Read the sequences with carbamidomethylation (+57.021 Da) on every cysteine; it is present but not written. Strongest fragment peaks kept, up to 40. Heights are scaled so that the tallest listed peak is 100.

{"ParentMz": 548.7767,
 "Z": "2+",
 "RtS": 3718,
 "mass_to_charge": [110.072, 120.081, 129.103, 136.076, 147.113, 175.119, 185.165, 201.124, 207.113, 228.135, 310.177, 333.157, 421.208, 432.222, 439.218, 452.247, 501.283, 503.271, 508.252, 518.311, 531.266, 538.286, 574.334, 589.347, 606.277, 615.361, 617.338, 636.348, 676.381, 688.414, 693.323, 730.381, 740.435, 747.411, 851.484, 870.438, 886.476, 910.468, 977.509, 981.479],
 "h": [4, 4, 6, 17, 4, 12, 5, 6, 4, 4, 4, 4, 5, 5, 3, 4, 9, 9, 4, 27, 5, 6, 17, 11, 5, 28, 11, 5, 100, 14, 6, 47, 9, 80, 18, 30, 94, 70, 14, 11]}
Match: GEYASAPVFR
How sure: secure
Calculated monoisotopic mass: 1095.5349 Da | Mass error: +3.6 ppm | Backbone bonds with an ion: 6 of 9 | From protein: Putative transmembrane protein (BN1205_071500, B6KRY9) | Organism: Toxoplasma gondii | Neutral mass: 1095.539 Da
Ions assigned: 120.08 is F immonium | 136.08 is Y immonium | 175.12 is y(1)+ | 501.28 is y(4)-NH3+ | 518.31 is y(4)+ | 589.35 is y(5)+ | 676.38 is y(6)+ | 730.38 is y(7)-NH3+ | 747.41 is y(7)+ | 910.47 is y(8)+

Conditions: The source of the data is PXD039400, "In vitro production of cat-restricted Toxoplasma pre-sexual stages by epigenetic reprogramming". The study's record names Homo sapiens and Toxoplasma gondii RH. Recorded for this sample: strain: RH AP2XII-1 mAID / AP2XI-2 mAID; material: infected human foreskin fibroblast cells; genotype: AP2XII-1 and AP2XI-2 conditional double knockdown (auxin-inducible degron); treatment: indole-3-acetic acid (AP2 depletion); time: 48 h; medium: DMEM with 10% fetal bovine serum. Enzyme used for proteolysis: trypsin. The spectra were recorded on Q Exactive HF.